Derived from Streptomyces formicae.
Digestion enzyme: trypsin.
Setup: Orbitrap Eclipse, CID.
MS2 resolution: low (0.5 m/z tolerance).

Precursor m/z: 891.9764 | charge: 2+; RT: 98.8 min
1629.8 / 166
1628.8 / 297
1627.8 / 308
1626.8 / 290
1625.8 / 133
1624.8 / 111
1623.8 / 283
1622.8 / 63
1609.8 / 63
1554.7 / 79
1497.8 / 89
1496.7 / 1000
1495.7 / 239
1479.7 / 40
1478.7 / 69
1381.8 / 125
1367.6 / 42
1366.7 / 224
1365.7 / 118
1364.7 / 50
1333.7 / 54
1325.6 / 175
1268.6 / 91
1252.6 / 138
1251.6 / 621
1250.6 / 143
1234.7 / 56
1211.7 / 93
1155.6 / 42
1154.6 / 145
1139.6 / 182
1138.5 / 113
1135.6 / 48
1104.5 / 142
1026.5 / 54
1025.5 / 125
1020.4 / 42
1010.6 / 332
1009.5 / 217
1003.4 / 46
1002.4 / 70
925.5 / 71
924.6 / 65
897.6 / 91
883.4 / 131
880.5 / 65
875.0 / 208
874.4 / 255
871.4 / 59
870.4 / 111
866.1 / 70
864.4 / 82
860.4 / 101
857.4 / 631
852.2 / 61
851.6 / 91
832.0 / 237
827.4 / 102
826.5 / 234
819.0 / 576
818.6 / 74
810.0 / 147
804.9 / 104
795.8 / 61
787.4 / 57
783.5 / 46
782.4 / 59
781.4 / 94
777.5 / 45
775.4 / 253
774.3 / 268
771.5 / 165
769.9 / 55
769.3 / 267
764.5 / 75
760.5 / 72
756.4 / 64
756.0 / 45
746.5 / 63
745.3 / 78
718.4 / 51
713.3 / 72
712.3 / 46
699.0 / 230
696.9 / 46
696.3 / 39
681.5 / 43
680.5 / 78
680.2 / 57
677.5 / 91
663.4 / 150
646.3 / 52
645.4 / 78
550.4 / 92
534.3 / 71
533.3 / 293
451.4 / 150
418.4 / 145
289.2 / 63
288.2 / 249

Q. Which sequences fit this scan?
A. [TMTpro]-LDFTLDEIEDLR
Est. probability: 99%

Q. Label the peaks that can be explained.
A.
y2 288.2
b1 418.4
b2 533.3
b2+i 534.3
y5 645.4
b3 680.2
y6-H2O 756.4
y6 774.3
b4 781.4
b4+i 782.4
y8 1002.4
y8+i 1003.4
b6 1009.5
b7 1138.5
b8-NH3 1234.7
y10 1250.6
b8 1251.6
b8+i 1252.6
y11 1365.7
b10-NH3 1478.7
b10-NH3+i 1479.7
b10 1495.7

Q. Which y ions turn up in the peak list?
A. y2, y5, y6, y8, y10 and y11.

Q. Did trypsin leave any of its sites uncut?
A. Count: 0.

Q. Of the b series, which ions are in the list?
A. b1, b2, b3, b4, b6, b7, b8 and b10.